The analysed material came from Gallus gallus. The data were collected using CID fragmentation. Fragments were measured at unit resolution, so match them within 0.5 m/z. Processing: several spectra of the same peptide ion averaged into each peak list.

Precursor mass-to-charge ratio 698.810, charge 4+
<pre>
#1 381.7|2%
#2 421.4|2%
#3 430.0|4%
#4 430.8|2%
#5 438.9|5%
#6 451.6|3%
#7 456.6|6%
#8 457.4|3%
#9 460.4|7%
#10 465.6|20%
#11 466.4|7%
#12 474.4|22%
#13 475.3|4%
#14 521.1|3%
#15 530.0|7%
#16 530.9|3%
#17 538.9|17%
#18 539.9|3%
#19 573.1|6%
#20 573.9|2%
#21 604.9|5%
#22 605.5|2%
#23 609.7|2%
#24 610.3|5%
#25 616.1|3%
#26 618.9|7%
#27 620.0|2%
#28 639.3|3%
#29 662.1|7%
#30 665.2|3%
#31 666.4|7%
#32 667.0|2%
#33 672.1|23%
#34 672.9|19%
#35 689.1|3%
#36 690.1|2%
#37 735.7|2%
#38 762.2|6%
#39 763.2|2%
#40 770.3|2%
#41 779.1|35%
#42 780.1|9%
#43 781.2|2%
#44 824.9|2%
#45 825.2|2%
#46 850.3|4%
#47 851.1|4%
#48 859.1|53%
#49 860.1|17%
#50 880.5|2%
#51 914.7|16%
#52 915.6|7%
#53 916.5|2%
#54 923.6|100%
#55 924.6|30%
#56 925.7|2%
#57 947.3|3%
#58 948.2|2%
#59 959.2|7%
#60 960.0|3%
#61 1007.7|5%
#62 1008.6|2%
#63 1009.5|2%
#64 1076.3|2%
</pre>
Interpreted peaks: {"y5": 639.3, "y8": 1009.5, "y13^2": 779.1, "y14^2": 859.1, "y15^2": 923.6, "y17^2": 1007.7, "y17^3": 672.1, "b5": 665.2, "b8": 947.3, "b8^2": 474.4, "b9^2": 538.9, "y15-H2O^2": 914.7, "b8+i": 948.2}
Candidates, best first:
* C(cam)C(cam)KTDNPAEC(cam)YANAQEQLNQHIK, 99%
Theoretical neutral mass: 2791.2112 Da | Protein: Albumin (ALB, P19121) | Protein positions: 388-410 | Protein's organism: Gallus gallus